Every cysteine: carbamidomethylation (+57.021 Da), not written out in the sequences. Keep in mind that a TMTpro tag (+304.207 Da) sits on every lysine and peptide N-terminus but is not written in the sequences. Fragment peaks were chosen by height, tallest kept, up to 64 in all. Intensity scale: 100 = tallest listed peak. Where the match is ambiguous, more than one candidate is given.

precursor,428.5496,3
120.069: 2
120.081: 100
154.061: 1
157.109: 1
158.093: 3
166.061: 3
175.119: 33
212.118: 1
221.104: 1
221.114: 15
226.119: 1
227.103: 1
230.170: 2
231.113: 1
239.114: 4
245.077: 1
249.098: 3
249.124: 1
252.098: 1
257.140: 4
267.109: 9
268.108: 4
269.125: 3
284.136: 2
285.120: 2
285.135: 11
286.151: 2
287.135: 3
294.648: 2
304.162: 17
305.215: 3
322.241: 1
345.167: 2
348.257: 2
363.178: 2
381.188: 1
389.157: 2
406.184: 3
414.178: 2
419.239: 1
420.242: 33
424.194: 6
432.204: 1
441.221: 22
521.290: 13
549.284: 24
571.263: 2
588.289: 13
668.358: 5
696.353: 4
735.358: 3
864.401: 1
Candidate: DEFFHER
ID confidence: 0.99
Monoisotopic mass: 1282.6267 Da
Mass error: +0.2 ppm
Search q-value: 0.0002
Protein match: GRIP and coiled-coil domain-containing protein 2 (Gcc2, D3ZZL9)
Species: Rattus norvegicus
Precursor neutral mass: 1282.627 Da
Marked peaks: 120.081: Imm-F, 157.109: y(1)-H2O, 158.093: y(1)-NH3, 175.119: y(1), 221.114: y(3)++, 239.114: internal HE-CO, 249.098: internal HE-H2O, 257.140: internal FH-CO, 267.109: internal HE, 285.135: internal FH, 286.151: y(2)-H2O, 287.135: y(2)-NH3, 294.648: y(4)++, 304.162: y(2), 305.215: cleaved tag, 414.178: internal FHE, 420.242: b(1), 424.194: y(3)-NH3, 432.204: internal FFH, 441.221: y(3), 521.290: a(2), 549.284: b(2), 571.263: y(4)-NH3, 588.289: y(4), 668.358: a(3), 696.353: b(3), 735.358: y(5), 864.401: y(6)

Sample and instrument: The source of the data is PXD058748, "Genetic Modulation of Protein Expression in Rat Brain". Sample source (organism): Rattus norvegicus. Experimental condition: material: whole brain. Protein digestion was performed with trypsin. MS instrument: Orbitrap Fusion | fragmentation: HCD.